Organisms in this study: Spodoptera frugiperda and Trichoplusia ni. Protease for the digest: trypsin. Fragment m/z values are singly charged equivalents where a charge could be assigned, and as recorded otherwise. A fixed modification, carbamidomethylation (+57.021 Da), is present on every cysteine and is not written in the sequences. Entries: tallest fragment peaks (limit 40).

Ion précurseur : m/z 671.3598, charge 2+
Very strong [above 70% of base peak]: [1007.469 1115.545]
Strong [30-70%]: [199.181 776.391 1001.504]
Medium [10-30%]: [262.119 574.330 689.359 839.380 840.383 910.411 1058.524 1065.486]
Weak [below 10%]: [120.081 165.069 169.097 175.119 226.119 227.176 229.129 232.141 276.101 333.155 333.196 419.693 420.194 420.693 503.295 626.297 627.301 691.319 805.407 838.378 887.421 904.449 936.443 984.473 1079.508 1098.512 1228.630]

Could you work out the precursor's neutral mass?
The neutral mass is 1340.705 Da, from (m/z − 1.00728) × 2.

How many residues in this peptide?
It has 14 residues.

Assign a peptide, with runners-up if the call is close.
IIGGPQSDAGLTGR, 99%

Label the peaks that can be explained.
- 175.119: y1+
- 232.141: y2+
- 503.295: y5+
- 574.330: y6+
- 689.359: y7+
- 776.391: y8+
- 904.449: y9+
- 1001.504: y10+
- 1058.524: y11+
- 1115.545: y12+
- 1228.630: y13+
- 227.176: b2+
- 887.421: y9-NH3+
- 984.473: y10-NH3+
- 1098.512: y12-NH3+
- 199.181: a2+
- 226.119: internal PQ

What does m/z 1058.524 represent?
Peak at m/z 1058.524, assigned y11+: the last 11 residues (GPQSDAGLTGR), charge 1+.

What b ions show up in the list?
b2.

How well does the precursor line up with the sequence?
Calc. m/z 671.3597, error +0.2 ppm.